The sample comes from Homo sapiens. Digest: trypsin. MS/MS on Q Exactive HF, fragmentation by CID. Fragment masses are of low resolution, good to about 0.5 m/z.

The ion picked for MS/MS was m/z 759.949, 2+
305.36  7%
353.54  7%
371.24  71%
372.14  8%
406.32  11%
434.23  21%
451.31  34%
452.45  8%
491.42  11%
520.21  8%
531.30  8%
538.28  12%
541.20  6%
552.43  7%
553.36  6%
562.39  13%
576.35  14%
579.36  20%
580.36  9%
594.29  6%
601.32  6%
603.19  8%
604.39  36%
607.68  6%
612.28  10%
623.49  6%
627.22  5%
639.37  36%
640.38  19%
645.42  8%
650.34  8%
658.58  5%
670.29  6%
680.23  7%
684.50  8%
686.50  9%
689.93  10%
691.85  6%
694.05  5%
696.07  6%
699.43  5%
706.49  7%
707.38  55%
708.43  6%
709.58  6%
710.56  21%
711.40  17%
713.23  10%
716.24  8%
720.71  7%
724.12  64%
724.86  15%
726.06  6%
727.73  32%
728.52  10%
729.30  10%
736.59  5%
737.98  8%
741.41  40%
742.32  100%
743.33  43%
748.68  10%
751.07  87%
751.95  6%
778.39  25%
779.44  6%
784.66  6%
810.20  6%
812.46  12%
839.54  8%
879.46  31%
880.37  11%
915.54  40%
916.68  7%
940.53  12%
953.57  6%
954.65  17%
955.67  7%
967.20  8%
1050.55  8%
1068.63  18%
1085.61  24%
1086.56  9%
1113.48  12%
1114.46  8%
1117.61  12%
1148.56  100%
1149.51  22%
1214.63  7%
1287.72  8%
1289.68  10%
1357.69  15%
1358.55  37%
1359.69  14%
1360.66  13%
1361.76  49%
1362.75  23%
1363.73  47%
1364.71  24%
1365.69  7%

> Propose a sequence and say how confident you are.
{"(+304.21)-EGIHAQQK(+304.21)": 0.99}

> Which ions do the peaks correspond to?
  451.31 y1
  579.36 y2
  707.38 y3
  778.39 y4
  915.54 y5
  1085.61 y7
  434.23 b1
  604.39 b3
  741.41 b4
  371.24 b4²⁺
  812.46 b5
  940.53 b6
  562.39 y2-NH3
  1050.55 b7-H2O
  406.32 a1
  576.35 a3
  1068.63 b7 or y7-NH3
  751.07 precursor-H2O²⁺
  452.45 y1 13C
  580.36 y2 13C
  708.43 y3 13C
  779.44 y4 13C
  916.68 y5 13C
  1086.56 y7 13C

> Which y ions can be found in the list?
y1, y2, y3, y4, y5 and y7.